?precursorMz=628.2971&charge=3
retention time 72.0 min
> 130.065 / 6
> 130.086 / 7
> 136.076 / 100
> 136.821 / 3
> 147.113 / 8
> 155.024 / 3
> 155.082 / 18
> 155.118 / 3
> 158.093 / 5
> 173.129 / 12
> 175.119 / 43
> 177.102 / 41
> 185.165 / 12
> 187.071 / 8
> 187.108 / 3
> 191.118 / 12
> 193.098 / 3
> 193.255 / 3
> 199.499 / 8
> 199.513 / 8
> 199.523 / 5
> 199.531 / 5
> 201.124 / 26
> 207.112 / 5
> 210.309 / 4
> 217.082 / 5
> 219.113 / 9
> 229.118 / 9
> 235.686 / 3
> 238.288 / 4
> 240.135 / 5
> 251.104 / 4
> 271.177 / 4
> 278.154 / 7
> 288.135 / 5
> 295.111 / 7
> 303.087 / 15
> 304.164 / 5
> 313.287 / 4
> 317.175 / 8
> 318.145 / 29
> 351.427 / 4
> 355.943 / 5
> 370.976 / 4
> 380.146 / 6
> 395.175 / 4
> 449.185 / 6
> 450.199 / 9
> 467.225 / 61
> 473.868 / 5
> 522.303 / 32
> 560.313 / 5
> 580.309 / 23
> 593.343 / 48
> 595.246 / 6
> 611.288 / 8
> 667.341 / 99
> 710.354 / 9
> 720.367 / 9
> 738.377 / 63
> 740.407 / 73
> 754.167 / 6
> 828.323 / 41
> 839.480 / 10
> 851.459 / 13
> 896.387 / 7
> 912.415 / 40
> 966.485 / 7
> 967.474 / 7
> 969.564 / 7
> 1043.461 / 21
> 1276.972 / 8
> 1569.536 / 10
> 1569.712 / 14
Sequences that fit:
#1 GFPGYMYTDLASIYER	99%
Modified residues: none; Theoretical neutral mass: 1881.8607 Da; Mass error: +4.6 ppm; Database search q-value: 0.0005; Organism: Schistosoma mansoni; Residues the ladder does not order: G1-T8
Matched peaks:
Y immonium	136.08
PG internal	155.08
y1-NH3	158.09
SI-CO internal	173.13
y1	175.12
a2	177.10
SI internal	201.12
TD internal	217.08
DL internal	229.12
YM internal	295.11
y2	304.16
PGY internal	318.15
YTD internal	380.15
PGYM internal	449.19
y3-NH3	450.20
y3	467.23
y4	580.31
y5	667.34
y6-H2O	720.37
y6	738.38
y7	851.46
y8	966.49

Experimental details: The analysed material came from Schistosoma mansoni. Sample details: material: esophageal fragment; time: adult, 45 days after mouse infection. Protein cleavage by trypsin.